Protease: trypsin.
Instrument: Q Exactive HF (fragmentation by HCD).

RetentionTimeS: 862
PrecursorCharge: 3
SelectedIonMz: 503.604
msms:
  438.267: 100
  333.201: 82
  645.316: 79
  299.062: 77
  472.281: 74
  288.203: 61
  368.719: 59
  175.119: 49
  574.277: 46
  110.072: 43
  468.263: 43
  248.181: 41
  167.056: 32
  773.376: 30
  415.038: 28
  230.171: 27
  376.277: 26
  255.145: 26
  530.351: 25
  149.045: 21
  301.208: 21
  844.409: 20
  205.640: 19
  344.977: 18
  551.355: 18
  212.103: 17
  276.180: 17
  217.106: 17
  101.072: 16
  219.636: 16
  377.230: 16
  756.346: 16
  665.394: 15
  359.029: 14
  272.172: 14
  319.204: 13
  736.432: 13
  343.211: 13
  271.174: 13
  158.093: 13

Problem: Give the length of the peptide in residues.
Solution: Residues: 12.

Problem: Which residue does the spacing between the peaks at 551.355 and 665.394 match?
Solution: The peaks are 114.039 apart, matching asparagine (N) with residue mass 114.043.

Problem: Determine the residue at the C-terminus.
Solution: Arginine, written R.

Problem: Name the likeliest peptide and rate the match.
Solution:
* [TMT6plex]-AHLNAQAAC[Carbamidomethyl]APR: 99%

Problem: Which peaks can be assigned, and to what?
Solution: 175.119 is y1 | 272.172 is y2 | 343.211 is y3 | 574.277 is y5 | 645.316 is y6 | 773.376 is y7 | 844.409 is y8 | 301.208 is b1 | 438.267 is b2 | 219.636 is b2++ | 551.355 is b3 | 276.180 is b3++ | 665.394 is b4 | 333.201 is b4++ | 736.432 is b5 | 368.719 is b5++ | 468.263 is b7++ | 158.093 is y1-NH3 | 255.145 is y2-NH3 | 756.346 is y7-NH3 | 101.072 is imm. Q | 110.072 is imm. H | 230.171 is whole tag